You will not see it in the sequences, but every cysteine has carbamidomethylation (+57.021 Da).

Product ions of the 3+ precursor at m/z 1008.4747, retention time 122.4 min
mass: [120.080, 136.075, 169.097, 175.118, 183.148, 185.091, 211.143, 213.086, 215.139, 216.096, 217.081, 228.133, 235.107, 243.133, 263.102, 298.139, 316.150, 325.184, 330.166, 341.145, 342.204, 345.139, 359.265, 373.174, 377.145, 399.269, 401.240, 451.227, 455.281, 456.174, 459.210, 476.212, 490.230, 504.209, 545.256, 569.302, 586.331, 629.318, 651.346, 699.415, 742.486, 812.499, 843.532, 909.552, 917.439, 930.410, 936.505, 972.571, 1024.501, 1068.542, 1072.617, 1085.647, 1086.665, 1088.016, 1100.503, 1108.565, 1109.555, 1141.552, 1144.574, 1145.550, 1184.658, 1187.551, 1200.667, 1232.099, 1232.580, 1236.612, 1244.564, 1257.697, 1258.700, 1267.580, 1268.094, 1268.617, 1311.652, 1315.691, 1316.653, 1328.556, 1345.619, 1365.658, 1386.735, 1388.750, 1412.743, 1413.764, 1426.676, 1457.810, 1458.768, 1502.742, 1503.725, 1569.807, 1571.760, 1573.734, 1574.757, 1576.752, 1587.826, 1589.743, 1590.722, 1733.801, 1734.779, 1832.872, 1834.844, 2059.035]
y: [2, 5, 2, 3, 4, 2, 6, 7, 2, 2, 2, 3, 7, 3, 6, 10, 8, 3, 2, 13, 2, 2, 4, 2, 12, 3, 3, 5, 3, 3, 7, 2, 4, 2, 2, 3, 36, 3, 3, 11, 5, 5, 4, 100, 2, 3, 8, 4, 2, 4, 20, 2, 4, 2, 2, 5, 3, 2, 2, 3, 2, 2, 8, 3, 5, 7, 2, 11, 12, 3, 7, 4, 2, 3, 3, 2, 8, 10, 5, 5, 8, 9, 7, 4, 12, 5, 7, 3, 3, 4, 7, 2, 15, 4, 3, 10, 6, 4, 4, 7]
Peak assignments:
b3 377.145
y15 1733.801
y12 1365.658
y8 936.505
y18 2059.035
y11 1236.612
a2 235.107
b2 263.102
y3 451.227
y13 1502.742
y10 1108.565
y16 1832.872
y14 1573.734
b4 490.230
y23^2 1267.580
y1 175.118
y5 651.346
y22^2 1232.099
Imm-F 120.080
Candidate: DFNIASSDDLLVCAHEQGDSVVTVFER [99%]
Modified residues: only the fixed ones
Molecular formula: C129H199N35O47S
Calculated mass: 3022.3978 Da
Bonds covered: 16 of 26
Protein: Uncharacterized protein SAV1921 (SAV1921, Q99SW6)
Protein positions: 292-318
Organism: Staphylococcus aureus
Observed mass: 3022.402 Da
Stretches of unproven order: D1-F2, S6-D9, G18-D19, S20-V22, T23-V24, F25-E26
Likely interfering peptide: LSTNEQFQTLITSGHSEFNLSGLDPDQYPLLPQVSR/4 at m/z 1008.76, with b5 545.256, y5 586.331, y6 699.415, y7 812.499, y8 909.552, y9 1072.617, y10 1200.667, y11 1315.691, y12 1412.743

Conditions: The biological material was derived from Staphylococcus aureus. The enzyme used for digestion was trypsin. The instrument in this experiment was Orbitrap Fusion Lumos.